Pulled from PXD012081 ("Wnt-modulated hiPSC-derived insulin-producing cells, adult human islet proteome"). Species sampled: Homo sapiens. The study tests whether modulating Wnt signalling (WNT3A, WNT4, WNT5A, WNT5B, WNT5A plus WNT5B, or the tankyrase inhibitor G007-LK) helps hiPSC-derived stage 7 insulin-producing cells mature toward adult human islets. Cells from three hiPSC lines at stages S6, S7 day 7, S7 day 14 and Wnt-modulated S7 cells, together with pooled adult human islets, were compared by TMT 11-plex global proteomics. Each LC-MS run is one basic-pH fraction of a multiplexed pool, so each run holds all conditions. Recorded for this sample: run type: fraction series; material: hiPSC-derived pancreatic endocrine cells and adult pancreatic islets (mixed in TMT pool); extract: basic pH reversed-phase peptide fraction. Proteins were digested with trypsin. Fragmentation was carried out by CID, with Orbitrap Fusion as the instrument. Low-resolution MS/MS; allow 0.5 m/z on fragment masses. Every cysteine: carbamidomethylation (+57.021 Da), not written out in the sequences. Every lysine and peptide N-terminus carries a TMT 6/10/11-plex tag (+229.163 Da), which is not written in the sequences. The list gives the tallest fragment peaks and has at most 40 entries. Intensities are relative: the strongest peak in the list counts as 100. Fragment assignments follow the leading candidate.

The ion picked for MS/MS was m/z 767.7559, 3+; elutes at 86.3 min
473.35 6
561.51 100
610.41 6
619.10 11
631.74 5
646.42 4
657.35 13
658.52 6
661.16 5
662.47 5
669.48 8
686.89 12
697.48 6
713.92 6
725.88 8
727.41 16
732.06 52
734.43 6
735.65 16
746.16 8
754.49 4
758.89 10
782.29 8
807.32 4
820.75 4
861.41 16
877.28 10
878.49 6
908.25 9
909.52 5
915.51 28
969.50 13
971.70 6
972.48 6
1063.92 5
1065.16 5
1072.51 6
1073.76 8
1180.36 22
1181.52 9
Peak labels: 561.51 is y12 2+ | 619.10 is b11 2+ or y13 2+ | 657.35 is y7 | 658.52 is y7 M+1 | 697.48 is b12 2+ | 746.16 is b13 2+ | 782.29 is b6 | 877.28 is b7-H2O | 908.25 is y10 or b17 2+ | 1063.92 is b21 2+ | 1180.36 is b10 | 1181.52 is b10 M+1
Matches: {"EGPVGLP[+15.9949]GIDGRPGPIGP[+15.9949]AGAR": "20%", "EGPVGLP[+15.9949]GIDGRP[+15.9949]GPIGPAGAR": "10%", "EGPVGLP[+15.9949]GIDGRPGP[+15.9949]IGPAGAR": "10%"}
Same sequence; the site is what is uncertain.
Precursor neutral mass: 2300.246 Da